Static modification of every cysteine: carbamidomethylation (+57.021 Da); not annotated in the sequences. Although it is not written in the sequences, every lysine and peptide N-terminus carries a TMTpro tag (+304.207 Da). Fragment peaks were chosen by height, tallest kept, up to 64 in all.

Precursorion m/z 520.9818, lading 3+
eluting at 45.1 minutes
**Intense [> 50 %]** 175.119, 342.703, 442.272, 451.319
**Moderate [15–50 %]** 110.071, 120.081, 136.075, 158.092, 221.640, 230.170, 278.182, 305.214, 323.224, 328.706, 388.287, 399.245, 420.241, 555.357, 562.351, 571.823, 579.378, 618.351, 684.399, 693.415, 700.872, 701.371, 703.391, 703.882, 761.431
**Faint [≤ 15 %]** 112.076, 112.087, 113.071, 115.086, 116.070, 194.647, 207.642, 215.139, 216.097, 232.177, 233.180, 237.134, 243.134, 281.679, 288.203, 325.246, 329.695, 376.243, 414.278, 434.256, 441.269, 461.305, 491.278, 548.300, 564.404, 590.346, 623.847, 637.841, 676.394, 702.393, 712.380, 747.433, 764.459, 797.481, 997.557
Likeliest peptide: HLELANQK, secure, 99%
Mods: only the fixed ones; Chemical formula: C57[13C]14H119N15[15N]4O19; Matched intensity: 49%; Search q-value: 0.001; Organism: Homo sapiens; Residues the ladder does not order: none
Annotation: imm(H) at 110.071, internal-LE-28 at 215.139, b1^2 at 221.640, internal-LE at 243.134, b2^2 at 278.182, y2-17^2 at 281.679, whole tag at 305.214, b3^2 at 342.703, b4^2 at 399.245, a1 at 414.278, b1 at 442.272, y1 at 451.319, b2 at 555.357, y2-17 at 562.351, y2 at 579.378, y3-17 at 676.394, b3 at 684.399, y3 at 693.415, y4-17 at 747.433, y4 at 764.459, b4 at 797.481

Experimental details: The sample was sourced from Homo sapiens. Proteolysis: trypsin. Fragmentation was carried out by HCD, with Orbitrap Exploris 480 as the instrument.